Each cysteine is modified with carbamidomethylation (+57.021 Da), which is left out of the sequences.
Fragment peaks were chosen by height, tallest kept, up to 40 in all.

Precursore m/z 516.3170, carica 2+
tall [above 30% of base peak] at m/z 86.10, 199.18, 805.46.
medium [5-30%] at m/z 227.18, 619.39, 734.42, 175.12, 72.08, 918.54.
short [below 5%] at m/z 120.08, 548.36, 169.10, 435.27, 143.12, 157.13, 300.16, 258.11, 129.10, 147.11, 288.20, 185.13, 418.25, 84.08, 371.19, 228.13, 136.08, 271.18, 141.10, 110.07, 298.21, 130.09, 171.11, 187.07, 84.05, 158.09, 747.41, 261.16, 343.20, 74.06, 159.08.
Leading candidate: LLADALFLR
Confidence: 0.99
Modified residues: none; Monoisotopic mass: 1030.6175 Da; Bonds covered: 8 of 8; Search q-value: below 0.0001; Protein: Peptidase M1 membrane alanine aminopeptidase domain-containing protein (MXAN_3159, Q1D7L1); Protein positions: 265-273; Organism: Myxococcus xanthus; Precursor neutral mass: 1030.619 Da
Matched peaks:
175.12,y1
288.20,y2
435.27,y3
548.36,y4
619.39,y5
734.42,y6
805.46,y7
918.54,y8
227.18,b2
298.21,b3
158.09,y1-NH3
271.18,y2-NH3
418.25,y3-NH3
199.18,a2
157.13,internal-LA-CO
159.08,internal-AD-CO
185.13,internal-LA
187.07,internal-AD
258.11,internal-ADA
261.16,internal-LF
300.16,internal-LAD
371.19,internal-LADA
86.10,immonium L/I
120.08,immonium F

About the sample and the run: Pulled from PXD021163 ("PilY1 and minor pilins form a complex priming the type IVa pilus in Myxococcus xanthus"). Species of origin: Myxococcus xanthus DK 1622. The proteins underwent trypsin digestion. Instrument = Q Exactive.